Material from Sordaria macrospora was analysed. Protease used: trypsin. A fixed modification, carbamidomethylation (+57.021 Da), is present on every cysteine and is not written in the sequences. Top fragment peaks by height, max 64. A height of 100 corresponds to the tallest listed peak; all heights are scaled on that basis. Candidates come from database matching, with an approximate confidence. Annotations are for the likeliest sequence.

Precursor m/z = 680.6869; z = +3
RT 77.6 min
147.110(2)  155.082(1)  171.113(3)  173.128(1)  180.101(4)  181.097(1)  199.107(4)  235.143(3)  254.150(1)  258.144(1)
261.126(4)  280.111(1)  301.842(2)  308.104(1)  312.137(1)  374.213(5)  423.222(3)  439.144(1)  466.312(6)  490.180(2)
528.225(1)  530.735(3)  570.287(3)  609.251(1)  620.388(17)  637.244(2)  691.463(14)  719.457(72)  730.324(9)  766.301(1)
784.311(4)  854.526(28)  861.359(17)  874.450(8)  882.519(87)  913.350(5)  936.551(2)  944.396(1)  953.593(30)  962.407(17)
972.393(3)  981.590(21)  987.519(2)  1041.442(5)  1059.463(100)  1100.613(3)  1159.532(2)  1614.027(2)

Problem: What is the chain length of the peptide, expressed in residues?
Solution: It has 17 residues.

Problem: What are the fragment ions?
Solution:
y1 147.11
y3 423.22
y4 570.29
y5 730.32
y6 861.36
y7 962.41
y8 1059.46
b4 466.31
b6 620.39
b7 719.46
b8 882.52
b9 981.59
y2-18 258.14
y7-18 944.40
y8-18 1041.44
b15-17(2+) 874.45
a7 691.46
a8 854.53
a9 953.59
internal PG 155.08
internal PT-28 171.11
internal PT-18 181.10
internal PT 199.11
internal VPG 254.15
internal CF-28 280.11
internal CF 308.10
internal MCF 439.14
internal PTMC 490.18
internal PTMCF 637.24
internal PTMCFF 784.31

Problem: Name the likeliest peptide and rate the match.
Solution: RPLVPGVYVPTMCFFEK
Posterior probability: 0.99